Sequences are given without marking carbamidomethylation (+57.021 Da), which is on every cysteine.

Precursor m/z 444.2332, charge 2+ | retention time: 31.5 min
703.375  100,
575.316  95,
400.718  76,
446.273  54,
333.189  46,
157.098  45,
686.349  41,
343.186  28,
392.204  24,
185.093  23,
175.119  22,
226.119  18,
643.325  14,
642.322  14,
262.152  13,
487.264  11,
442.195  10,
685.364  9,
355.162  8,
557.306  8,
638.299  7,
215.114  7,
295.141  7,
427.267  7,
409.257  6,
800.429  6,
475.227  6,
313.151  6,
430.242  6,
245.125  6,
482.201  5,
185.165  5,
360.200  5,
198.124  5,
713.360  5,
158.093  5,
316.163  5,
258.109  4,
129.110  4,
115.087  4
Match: SPQEIASR - high
Formula: C36H62N12O14
Calculated monoisotopic mass: 886.4508 Da
Precursor mass error: +1.1 ppm
Share of listed intensity explained: 86%
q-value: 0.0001
Protein: Hypothetical conserved protein (RHE_CH01447, Q2KA86)
Position in protein: 182-189
Organism: Rhizobium etli
Precursor neutral mass: 886.452 Da
Fragment annotation: 157.10 a_2, 158.09 y_1-17, 175.12 y_1, 185.09 b_2, 198.12 int(PQ-28), 226.12 int(PQ), 245.13 y_2-17, 258.11 int(QE), 262.15 y_2, 295.14 b_3-18, 313.15 b_3, 316.16 y_3-17, 333.19 y_3, 343.19 y_6-18^2, 355.16 int(PQE), 392.20 y_7-17^2, 400.72 y_7^2, 442.20 b_4, 446.27 y_4, 557.31 y_5-18, 575.32 y_5, 685.36 y_6-18, 686.35 y_6-17, 703.38 y_6, 800.43 y_7

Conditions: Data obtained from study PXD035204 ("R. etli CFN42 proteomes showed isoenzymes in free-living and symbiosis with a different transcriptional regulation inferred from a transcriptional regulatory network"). Sample species: Rhizobium etli CFN 42. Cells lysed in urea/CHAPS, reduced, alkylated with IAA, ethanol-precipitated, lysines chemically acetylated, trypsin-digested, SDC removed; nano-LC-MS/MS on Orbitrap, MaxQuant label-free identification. The enzyme used for digestion was trypsin. Spectra were acquired by HCD fragmentation; the instrument was LTQ.